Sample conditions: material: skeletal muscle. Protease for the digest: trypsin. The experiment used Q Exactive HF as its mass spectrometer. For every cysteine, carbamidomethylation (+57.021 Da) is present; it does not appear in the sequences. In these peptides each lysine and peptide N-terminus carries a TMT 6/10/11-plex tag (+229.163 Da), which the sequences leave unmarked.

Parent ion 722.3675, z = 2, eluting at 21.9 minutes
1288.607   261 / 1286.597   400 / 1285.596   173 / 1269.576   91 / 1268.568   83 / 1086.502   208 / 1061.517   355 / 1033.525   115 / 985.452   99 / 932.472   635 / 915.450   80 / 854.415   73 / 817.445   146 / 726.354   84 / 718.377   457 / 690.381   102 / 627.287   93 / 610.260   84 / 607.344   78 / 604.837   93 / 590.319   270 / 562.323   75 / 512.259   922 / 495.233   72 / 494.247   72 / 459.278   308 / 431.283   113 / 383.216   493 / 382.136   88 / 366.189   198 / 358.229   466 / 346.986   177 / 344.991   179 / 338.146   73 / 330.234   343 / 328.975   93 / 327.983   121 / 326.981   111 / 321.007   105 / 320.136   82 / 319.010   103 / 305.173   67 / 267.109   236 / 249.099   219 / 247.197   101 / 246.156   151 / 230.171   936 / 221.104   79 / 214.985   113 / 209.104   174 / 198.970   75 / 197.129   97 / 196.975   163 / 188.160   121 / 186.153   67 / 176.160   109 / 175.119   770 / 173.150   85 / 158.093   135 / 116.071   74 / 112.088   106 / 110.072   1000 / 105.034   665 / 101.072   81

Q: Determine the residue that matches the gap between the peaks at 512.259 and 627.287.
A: Gap: 115.028 | Match: aspartate (D) | Residue mass: 115.027

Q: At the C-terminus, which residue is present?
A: Arginine, written R.

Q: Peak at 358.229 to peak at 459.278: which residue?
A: The difference is 101.049, which corresponds to threonine (T), residue mass 101.048.

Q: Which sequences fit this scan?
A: QTMQVDEHAR (confidence 99%)

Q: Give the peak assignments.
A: {"y1": 175.12, "y2": 246.16, "y3": 383.22, "y4": 512.26, "y5": 627.29, "y6": 726.35, "y7": 854.42, "y8": 985.45, "y9": 1086.50, "b1": 358.23, "b2": 459.28, "b3": 590.32, "b4": 718.38, "b5": 817.45, "b6": 932.47, "b7": 1061.52, "y1-17": 158.09, "y3-17": 366.19, "y4-18": 494.25, "y4-17": 495.23, "y5-17": 610.26, "b6-17": 915.45, "a1": 330.23, "a2": 431.28, "a3": 562.32, "a4": 690.38, "a7": 1033.53, "internal-HA": 209.10, "internal-EH-18": 249.10, "internal-EH": 267.11, "internal-EHA-18": 320.14, "internal-EHA": 338.15, "internal-DEH": 382.14, "imm(Q)": 101.07, "imm(H)": 110.07, "imm(R-17)": 112.09, "tag ion": 230.17}

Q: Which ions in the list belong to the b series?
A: b1, b2, b3, b4, b5, b6 and b7.

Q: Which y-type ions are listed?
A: y1, y2, y3, y4, y5, y6, y7, y8 and y9.